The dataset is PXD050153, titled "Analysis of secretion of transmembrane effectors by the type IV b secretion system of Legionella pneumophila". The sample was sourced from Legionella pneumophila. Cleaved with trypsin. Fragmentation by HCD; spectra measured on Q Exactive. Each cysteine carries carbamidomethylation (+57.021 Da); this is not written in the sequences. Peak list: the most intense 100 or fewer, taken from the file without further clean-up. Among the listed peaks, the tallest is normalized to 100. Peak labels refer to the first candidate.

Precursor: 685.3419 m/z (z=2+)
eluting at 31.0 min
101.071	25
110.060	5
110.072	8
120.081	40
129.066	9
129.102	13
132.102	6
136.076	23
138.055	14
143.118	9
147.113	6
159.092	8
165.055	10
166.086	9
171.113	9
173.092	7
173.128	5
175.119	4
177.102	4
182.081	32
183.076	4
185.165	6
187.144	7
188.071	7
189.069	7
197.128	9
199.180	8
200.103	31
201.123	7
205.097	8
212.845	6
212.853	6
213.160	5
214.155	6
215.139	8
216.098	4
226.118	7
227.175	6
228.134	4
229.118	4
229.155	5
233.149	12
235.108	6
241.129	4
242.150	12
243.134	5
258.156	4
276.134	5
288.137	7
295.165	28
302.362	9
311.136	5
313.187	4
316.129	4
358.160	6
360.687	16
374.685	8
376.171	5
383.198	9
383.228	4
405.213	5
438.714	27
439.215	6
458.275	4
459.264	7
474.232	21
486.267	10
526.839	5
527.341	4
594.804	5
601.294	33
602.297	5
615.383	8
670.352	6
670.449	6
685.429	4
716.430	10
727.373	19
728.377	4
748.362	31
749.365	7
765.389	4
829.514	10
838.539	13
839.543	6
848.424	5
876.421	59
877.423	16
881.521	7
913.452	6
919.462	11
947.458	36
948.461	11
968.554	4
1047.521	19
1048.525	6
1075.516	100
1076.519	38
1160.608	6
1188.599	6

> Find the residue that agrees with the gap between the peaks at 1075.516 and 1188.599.
The residue matching the gap of 113.083 is leucine or isoleucine (L/I), residue mass 113.084.

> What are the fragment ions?
y1 at 182.081; y2 at 295.165; b2 at 258.156; b4 at 486.267; b5 at 601.294; b6 at 748.362; b6++ at 374.685; b7 at 876.421; b7++ at 438.714; b8 at 947.458; b8++ at 474.232; b9 at 1075.516; b10 at 1188.599; b10++ at 594.804; y3-H2O at 405.213; b2-NH3 at 241.129; a4 at 458.275; a7 at 848.424; a8 at 919.462; a9 at 1047.521; a10 at 1160.608; internal-QA at 200.103; internal-ID-CO at 201.123; internal-QI-CO at 214.155; internal-ID at 229.118; internal-QI at 242.150; internal-FQ at 276.134; internal-AQI at 313.187; Imm-Q at 101.071; Imm-F at 120.081; Imm-Y at 136.076; b7++ isotope at 439.215; b5 isotope at 602.297; b6 isotope at 749.365; b7 isotope at 877.423; b8 isotope at 948.461; a9 isotope at 1048.525; b9 isotope at 1076.519

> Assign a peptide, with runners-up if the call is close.
  TRIDDFQAQIY	99%

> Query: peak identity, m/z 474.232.
The signal at m/z 474.232 corresponds to b8++, namely the first 8 residues (TRIDDFQA), charge 2+.

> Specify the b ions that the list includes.
b2, b4, b5, b6, b7, b8, b9 and b10.

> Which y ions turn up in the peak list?
y1 and y2.

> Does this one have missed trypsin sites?
Missed cleavages: 1; C-terminal to R2.